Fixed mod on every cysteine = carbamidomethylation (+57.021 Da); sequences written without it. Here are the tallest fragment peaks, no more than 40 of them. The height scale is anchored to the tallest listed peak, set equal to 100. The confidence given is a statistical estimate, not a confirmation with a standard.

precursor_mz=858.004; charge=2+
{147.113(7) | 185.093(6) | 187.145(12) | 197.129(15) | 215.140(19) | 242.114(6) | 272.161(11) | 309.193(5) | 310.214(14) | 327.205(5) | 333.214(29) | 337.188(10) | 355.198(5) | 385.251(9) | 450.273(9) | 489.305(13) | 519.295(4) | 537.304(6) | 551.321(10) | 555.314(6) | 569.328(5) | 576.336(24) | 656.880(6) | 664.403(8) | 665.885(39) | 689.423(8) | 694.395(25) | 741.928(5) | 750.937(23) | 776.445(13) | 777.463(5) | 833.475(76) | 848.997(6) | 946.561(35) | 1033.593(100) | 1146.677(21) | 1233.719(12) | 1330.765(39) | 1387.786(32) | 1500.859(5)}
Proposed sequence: LTLGPSLSLGSISGVSVK
Assignment confidence: 0.99
Modified residues: none | Calculated monoisotopic mass: 1713.9877 Da | Cleavages seen: 13 of 17 | From protein: Protein cordon-bleu (COBL, O75128) | Precursor neutral mass: 1713.993 Da
Explained peaks: 147.113: y1, 333.214: y3, 489.305: y5, 576.336: y6, 689.423: y7, 833.475: y9, 946.561: y10, 1033.593: y11, 1146.677: y12, 1233.719: y13, 1330.765: y14, 665.885: y14++, 1387.786: y15, 694.395: y15++, 1500.859: y16, 750.937: y16++, 215.140: b2, 569.328: b6, 656.880: y14-H2O++, 741.928: y16-H2O++, 197.129: b2-H2O, 310.214: b3-H2O, 551.321: b6-H2O, 664.403: b7-H2O, 187.145: a2, 848.997: prec-H2O++, 185.093: internal PS, 242.114: internal GPS, 272.161: internal TLG, 355.198: internal LGPS, 555.314: internal PSLSLG

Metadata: Sample species: Homo sapiens. Fragmentation used: HCD.